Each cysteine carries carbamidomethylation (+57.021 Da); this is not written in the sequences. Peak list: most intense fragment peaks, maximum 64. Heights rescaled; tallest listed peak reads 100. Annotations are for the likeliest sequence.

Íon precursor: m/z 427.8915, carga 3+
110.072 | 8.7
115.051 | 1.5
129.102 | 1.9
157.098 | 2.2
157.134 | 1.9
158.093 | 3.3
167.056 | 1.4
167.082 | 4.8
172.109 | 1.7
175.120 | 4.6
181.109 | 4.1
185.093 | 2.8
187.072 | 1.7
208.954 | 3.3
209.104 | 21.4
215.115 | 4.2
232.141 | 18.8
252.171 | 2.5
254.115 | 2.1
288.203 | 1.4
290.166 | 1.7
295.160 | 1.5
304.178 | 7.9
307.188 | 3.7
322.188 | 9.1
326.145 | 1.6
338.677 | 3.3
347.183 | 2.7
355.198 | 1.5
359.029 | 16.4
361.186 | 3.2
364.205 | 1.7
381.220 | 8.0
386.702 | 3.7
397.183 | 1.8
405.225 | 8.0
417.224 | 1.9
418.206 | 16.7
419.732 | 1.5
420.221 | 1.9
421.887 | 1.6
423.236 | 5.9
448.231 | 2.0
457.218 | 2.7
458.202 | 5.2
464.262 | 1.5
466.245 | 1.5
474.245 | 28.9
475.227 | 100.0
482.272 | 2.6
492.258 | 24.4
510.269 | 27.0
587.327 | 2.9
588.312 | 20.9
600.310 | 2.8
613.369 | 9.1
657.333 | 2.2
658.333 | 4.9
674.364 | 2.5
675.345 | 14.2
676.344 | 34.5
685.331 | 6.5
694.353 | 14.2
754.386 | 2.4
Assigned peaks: 110.07 (immonium H); 115.05 (int. GG); 157.10 (int. SP-CO); 158.09 (y1-NH3); 167.08 (int. SP-H2O); 175.12 (y1); 181.11 (a2); 185.09 (int. SP); 187.07 (int. GQ[Deamidated]); 209.10 (b2); 215.12 (y2-NH3); 232.14 (y2); 295.16 (b6-H2O(2+)); 304.18 (b3-H2O); 322.19 (b3); 338.68 (b7-H2O(2+)); 355.20 (int. PSLG); 361.19 (y3); 386.70 (y8(2+)); 405.23 (b4-H2O); 418.21 (y4); 421.89 (precursor-H2O(3+)); 423.24 (b4); 458.20 (y5-NH3); 475.23 (y5); 482.27 (a5); 492.26 (b5-H2O); 510.27 (b5); 588.31 (y6); 657.33 (y7-H2O); 675.35 (y7); 676.34 (b7-H2O); 694.35 (b7); 754.39 (y8-H2O)
Peptide: HALTSPSLGGQ[Deamidated]GR 99%
Modified residues: deamidation on Q11 | Molecular formula: C53H88N18O19 | Calculated mass: 1280.6473 Da | Mass error: +4.2 ppm | Share of listed intensity explained: 76% | From protein: Protein Smaug homolog 2 (SAMD4B, Q5PRF9) | Protein positions: 603-615 | Species: Homo sapiens

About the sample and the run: Species of origin: Homo sapiens. The peptides result from digestion with trypsin. Spectra were acquired by HCD fragmentation.